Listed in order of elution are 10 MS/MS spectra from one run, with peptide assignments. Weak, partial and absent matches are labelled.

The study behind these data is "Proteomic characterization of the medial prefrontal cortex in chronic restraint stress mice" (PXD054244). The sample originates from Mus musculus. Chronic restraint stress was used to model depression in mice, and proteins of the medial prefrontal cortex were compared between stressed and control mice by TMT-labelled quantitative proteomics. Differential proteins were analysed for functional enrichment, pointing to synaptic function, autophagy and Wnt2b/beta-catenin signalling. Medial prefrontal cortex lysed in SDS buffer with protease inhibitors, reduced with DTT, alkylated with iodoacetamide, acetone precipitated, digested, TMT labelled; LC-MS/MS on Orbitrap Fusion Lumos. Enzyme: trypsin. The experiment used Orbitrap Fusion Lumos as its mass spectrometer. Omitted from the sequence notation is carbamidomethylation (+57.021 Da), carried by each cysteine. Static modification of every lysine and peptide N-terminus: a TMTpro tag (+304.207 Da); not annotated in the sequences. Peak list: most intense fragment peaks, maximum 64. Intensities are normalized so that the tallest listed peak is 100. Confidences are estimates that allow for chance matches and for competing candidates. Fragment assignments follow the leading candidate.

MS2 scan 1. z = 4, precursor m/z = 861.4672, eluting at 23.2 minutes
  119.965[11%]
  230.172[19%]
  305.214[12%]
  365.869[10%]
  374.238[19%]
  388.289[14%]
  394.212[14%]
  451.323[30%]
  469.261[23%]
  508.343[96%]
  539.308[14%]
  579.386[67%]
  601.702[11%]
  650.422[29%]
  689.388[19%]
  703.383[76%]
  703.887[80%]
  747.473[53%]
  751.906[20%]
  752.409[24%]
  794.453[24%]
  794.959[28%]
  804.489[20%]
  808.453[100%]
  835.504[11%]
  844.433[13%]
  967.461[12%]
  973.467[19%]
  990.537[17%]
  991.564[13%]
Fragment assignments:
- 305.21: whole tag
- 374.24: y5++
- 394.21: internal PPAQ
- 451.32: y1
- 469.26: b7+++
- 508.34: y2
- 539.31: b9+++
- 579.39: y3
- 650.42: y4
- 703.38: b7++
- 703.89: b7++ 13C
- 747.47: y5
- 751.91: b8++
- 752.41: b8++ 13C
- 804.49: y6
- 808.45: b9++
- 973.47: b6
- 990.54: y8
First choice: SEGHEEKPLPPAQSQTQEGGPAAGK
Estimated confidence: fairly high
Precursor error: +2.5 ppm; Bond coverage: 11 of 24; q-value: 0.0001

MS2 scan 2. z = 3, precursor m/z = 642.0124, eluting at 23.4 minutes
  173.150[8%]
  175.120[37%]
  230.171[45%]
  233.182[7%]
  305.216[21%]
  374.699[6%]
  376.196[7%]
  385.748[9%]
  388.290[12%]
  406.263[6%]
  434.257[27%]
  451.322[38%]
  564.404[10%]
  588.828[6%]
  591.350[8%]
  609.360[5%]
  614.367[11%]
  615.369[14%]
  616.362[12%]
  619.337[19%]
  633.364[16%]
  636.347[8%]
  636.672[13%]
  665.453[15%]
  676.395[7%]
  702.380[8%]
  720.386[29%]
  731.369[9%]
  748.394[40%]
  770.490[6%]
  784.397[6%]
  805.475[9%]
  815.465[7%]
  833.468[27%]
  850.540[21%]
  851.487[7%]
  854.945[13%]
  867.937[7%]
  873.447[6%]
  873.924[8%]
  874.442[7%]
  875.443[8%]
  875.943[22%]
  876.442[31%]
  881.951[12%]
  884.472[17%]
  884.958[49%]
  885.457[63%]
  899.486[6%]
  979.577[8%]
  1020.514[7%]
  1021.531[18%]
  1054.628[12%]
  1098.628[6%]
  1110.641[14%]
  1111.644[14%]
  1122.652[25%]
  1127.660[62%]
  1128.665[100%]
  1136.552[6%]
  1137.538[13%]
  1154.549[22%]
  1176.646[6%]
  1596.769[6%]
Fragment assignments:
- 175.12: y1
- 305.22: whole tag
- 374.70: b4++
- 385.75: y3++
- 434.26: y4-H2O++
- 588.83: y7++
- 633.36: b3
- 636.35: prec-NH3+++
- 731.37: b4-NH3
- 748.39: b4
- 770.49: y3
- 875.44: b10++
- 1154.55: b8
- 1176.65: y7
First choice: RGDDSFGDKYR
Estimated confidence: fairly high
Precursor error: +3.0 ppm; Bond coverage: 4 of 10; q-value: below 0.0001

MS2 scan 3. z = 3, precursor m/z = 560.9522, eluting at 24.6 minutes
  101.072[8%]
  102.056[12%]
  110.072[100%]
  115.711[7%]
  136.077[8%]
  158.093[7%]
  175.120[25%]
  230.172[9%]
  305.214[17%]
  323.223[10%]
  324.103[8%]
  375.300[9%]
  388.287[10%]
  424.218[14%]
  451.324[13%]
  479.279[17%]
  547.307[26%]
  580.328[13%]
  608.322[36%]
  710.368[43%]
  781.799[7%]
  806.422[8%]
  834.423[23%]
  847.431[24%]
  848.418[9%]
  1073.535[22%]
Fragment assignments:
- 102.06: E immonium
- 110.07: H immonium
- 136.08: Y immonium
- 158.09: y1-NH3
- 175.12: y1
- 305.21: whole tag
- 324.10: internal YC
- 424.22: y6++
- 479.28: b2
- 547.31: y4
- 580.33: a3
- 608.32: b3
- 710.37: y5
- 806.42: a5
- 834.42: b5
- 847.43: y6
- 1073.54: y8
First choice: SSEPEHYCLVR
Estimated confidence: high
Precursor error: +5.1 ppm; Bond coverage: 6 of 10; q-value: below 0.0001

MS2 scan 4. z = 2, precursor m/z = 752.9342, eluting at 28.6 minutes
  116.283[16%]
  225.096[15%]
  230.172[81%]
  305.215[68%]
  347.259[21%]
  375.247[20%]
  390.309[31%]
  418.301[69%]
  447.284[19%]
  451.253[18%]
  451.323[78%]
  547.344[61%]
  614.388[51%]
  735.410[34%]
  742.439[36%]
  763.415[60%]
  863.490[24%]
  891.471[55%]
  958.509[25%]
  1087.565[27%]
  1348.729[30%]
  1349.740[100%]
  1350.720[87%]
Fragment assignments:
- 305.22: whole tag
- 390.31: a1
- 418.30: b1
- 451.32: y1
- 547.34: b2
- 614.39: y2
- 742.44: y3
- 763.42: b4
- 891.47: b5
- 958.51: y5
- 1087.57: y6
First choice: IESEQYK
Estimated confidence: high
Precursor error: +7.2 ppm; Bond coverage: 5 of 6; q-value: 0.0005

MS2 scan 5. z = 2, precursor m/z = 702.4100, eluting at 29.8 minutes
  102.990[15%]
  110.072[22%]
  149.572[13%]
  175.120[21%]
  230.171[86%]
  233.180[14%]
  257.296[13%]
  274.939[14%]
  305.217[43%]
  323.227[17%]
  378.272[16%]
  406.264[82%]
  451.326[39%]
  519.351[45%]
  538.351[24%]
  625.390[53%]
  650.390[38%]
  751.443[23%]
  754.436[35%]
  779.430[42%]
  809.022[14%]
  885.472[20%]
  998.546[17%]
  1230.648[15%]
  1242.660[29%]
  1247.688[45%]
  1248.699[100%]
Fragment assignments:
- 305.22: whole tag
- 378.27: a1
- 406.26: b1
- 451.33: y1
- 519.35: b2
- 538.35: y2
- 625.39: y3
- 650.39: b3
- 751.44: a4
- 754.44: y4
- 779.43: b4
- 885.47: y5
- 998.55: y6
First choice: TLMESSK
Estimated confidence: high
Precursor error: +4.8 ppm; Bond coverage: 6 of 6; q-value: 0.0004

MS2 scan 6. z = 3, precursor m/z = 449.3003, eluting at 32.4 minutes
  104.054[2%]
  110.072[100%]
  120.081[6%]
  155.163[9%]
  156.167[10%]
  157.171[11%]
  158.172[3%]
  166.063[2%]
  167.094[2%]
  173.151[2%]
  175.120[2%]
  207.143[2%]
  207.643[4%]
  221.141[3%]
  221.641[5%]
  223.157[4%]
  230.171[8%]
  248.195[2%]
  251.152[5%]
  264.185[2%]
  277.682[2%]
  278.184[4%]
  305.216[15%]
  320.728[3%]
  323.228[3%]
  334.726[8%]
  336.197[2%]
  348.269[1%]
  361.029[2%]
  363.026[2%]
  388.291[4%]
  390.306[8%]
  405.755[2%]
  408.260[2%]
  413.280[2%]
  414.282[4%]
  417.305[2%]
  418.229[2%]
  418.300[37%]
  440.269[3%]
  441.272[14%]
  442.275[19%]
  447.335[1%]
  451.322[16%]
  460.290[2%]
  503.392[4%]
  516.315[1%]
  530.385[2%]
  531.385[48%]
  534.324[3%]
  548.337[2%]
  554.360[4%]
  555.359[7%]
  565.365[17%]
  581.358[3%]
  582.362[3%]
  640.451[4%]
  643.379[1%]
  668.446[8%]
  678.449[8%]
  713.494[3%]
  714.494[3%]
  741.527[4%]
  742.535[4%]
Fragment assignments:
- 110.07: H immonium
- 221.64: b1++
- 278.18: b2++
- 305.22: whole tag
- 334.73: b3++
- 414.28: a1
- 442.28: b1
- 451.32: y1
- 555.36: b2
- 640.45: a3
- 668.45: b3
- 678.45: y4
First choice: HLIGGIK
Estimated confidence: very low

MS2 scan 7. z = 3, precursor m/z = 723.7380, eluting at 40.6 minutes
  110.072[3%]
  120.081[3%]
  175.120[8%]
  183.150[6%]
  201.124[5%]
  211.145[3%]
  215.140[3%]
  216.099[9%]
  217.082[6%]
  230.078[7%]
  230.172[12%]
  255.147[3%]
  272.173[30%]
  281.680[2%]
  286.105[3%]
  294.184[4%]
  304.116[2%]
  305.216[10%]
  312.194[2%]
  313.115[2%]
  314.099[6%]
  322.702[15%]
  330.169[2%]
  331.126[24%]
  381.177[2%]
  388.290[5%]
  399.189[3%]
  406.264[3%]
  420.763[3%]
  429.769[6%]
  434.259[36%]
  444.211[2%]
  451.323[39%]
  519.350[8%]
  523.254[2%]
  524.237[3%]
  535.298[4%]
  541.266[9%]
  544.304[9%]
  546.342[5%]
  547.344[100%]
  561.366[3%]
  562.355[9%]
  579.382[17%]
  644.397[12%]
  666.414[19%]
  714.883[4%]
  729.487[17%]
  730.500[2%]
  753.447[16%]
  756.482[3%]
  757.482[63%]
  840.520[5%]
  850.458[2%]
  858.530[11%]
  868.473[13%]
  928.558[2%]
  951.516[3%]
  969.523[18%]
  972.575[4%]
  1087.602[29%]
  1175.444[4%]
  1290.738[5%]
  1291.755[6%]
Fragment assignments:
- 183.15: internal LP-CO
- 211.15: internal LP
- 215.14: internal IT
- 216.10: internal TN
- 217.08: internal TD
- 230.08: internal ND
- 281.68: y2-NH3++
- 286.11: internal TDS-H2O
- 294.18: internal PIT-H2O
- 304.12: internal TDS
- 305.22: whole tag
- 312.19: internal PIT
- 313.12: internal TND-H2O
- 330.17: internal DIT
- 331.13: internal TND
- 406.26: a1
- 434.26: b1
- 444.21: internal ITND
- 451.32: y1
- 519.35: a2
- 541.27: internal PITND
- 547.34: b2
- 562.36: y2-NH3
- 579.38: y2
- 644.40: b3
- 666.41: y3
- 729.49: a4
- 753.45: y4
- 757.48: b4
- 840.52: b5-H2O
- 850.46: y5-H2O
- 858.53: b5
- 868.47: y5
- 951.52: y6-H2O
- 969.52: y6
- 972.58: b6
- 1087.60: b7
First choice: ELPITNDITDSSQK
Estimated confidence: high
Precursor error: +4.6 ppm; Bond coverage: 13 of 13; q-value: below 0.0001

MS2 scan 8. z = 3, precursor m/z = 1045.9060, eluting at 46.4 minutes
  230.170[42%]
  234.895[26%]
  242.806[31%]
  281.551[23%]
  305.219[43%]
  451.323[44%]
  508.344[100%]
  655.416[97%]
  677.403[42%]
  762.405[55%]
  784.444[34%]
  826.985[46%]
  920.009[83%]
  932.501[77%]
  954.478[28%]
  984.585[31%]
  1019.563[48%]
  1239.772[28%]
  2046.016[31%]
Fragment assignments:
- 451.32: y1
- 508.34: y2
- 655.42: y3
- 677.40: b11++
- 784.44: y4
- 826.99: b14++
- 920.01: b16++
- 984.59: b7
- 1019.56: b18++
First choice: AVGRPAQLGAQGLEADAQQWEFGK
Estimated confidence: fairly high
Precursor error: +6.5 ppm; Bond coverage: 9 of 23; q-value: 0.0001

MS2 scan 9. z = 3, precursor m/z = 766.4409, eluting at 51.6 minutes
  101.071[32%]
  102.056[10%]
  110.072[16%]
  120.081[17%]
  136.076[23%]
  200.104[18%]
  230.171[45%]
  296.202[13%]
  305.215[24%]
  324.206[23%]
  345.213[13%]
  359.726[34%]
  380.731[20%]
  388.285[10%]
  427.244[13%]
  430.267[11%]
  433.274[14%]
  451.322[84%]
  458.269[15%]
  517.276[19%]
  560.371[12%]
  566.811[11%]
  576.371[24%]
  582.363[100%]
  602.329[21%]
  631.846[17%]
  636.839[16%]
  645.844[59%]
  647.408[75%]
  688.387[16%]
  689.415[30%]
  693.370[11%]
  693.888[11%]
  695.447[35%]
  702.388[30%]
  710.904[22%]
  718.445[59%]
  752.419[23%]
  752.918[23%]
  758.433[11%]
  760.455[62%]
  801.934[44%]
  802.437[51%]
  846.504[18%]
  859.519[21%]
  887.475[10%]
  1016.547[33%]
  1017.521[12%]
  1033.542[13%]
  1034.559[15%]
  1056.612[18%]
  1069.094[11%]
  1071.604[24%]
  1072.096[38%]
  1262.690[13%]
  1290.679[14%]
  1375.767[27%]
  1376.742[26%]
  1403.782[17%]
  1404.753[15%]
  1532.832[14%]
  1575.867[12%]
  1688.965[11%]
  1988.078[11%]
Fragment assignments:
- 101.07: Q immonium
- 102.06: E immonium
- 305.22: whole tag
- 433.27: b1
- 451.32: y1
- 517.28: b5++
- 566.81: b6++
- 582.36: y2
- 602.33: b7++
- 636.84: b8-H2O++
- 645.84: b8++
- 695.45: y3
- 702.39: b9++
- 752.92: y11-H2O++
- 758.43: b3-NH3
- 801.93: b11++
- 802.44: b11++ 13C
- 887.48: b4-NH3
- 1033.54: b5
- 1262.69: a8
- 1290.68: b8
First choice: QWREEVASLQAIMK
Estimated confidence: high
Precursor error: +6.5 ppm; Bond coverage: 9 of 13; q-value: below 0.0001
Probable co-eluting peptide: AALEAVGGTVVLE/2 at m/z 766.95, with b3 560.37, b4 689.42, b5 760.46, b6 859.52

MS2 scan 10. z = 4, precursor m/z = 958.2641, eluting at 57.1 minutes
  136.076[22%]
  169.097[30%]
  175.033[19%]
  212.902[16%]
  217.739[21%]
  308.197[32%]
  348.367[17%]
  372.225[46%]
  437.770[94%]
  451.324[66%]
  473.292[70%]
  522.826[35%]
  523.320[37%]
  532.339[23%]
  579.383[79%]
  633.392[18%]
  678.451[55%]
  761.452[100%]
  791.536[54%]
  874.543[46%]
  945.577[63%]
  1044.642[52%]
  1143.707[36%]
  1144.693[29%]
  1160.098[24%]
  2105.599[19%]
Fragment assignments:
- 136.08: Y immonium
- 169.10: internal PA
- 451.32: y1
- 532.34: b2
- 579.38: y2
- 633.39: b3
- 678.45: y3
- 761.45: b4
- 791.54: y4
- 874.54: b5
- 945.58: b6
- 1044.64: b7
- 1143.71: b8
First choice: NITQIAVVMGSCTAGGAYVPAMADENIIVQK
Estimated confidence: fairly high
Precursor error: +5.2 ppm; Bond coverage: 11 of 30; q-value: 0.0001